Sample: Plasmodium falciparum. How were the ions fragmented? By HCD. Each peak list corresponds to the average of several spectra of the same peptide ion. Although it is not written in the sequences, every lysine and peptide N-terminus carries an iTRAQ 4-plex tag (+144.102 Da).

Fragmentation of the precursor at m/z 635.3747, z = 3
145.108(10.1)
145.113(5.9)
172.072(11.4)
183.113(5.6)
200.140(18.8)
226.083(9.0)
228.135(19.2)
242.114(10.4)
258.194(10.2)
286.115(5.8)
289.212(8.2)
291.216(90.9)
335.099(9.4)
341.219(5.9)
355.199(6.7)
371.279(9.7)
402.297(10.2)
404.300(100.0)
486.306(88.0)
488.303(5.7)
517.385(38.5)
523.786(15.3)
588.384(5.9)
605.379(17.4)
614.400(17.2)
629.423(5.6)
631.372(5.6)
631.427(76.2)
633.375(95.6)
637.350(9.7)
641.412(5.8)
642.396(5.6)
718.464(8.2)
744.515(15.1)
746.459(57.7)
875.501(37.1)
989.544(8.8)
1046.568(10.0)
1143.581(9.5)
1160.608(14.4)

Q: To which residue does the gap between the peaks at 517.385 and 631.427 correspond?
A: Delta = 114.042; match: asparagine (N) (residue mass 114.043).

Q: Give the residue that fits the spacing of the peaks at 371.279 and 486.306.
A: The peaks are 115.027 apart, matching aspartate (D) with residue mass 115.027.

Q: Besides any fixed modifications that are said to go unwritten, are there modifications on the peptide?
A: Negative.

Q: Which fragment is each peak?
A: {"291.216": "y1 +K", "404.300": "y2 +L", "517.385": "y3 +L", "631.427": "y4 +N", "744.515": "y5 +I", "258.194": "b1 +L", "371.279": "b2 +L", "486.306": "b3 +D", "633.375": "b4 +F", "746.459": "b5 +L", "875.501": "b6 +E", "989.544": "b7 +N", "1046.568": "b8 +G", "1160.608": "b9 +N", "614.400": "y4-NH3", "1143.581": "b9-NH3", "605.379": "a4", "718.464": "a5", "172.072": "internal NG", "200.140": "internal NI-CO", "228.135": "internal NI", "286.115": "internal NGN", "341.219": "internal INL", "145.108": "cleaved tag"}

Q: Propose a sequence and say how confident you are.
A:
1. LLDFLENGNINLLK, probability 0.99

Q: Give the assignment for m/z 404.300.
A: mz=404.300; ion=y2; description=the last 2 residues (LK), charge 1+

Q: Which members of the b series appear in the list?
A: b1, b2, b3, b4, b5, b6, b7, b8 and b9.

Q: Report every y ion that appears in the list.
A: y1, y2, y3, y4 and y5.